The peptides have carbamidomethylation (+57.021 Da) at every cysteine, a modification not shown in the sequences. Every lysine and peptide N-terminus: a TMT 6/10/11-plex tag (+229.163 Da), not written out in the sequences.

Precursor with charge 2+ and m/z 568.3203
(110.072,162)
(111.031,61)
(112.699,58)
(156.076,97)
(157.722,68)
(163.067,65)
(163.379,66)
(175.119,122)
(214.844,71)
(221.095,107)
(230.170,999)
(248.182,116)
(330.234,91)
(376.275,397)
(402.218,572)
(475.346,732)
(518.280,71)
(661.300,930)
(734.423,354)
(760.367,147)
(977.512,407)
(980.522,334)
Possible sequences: {"GDGSDVK": "85%"}
Elemental formula: C42[13C]8H84N10[15N]2O17 | Calculated mass: 1134.6286 Da | Matched intensity: 69% | Protein match: P antigen family member 4 (PAGE4, O60829) | Measured neutral mass: 1134.626 Da
Peak annotations:
230.170: whole tag
376.275: y1
402.218: b2
475.346: y2
661.300: b5
734.423: y5
760.367: b6

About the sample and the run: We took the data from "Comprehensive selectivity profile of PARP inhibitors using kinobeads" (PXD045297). In terms of species, the sample is from Homo sapiens. The sample: material: lysate mix of HEK293, K-562, HepG2 cells and placenta; method: kinobeads pull-down, TMT labelled. enzyme=trypsin.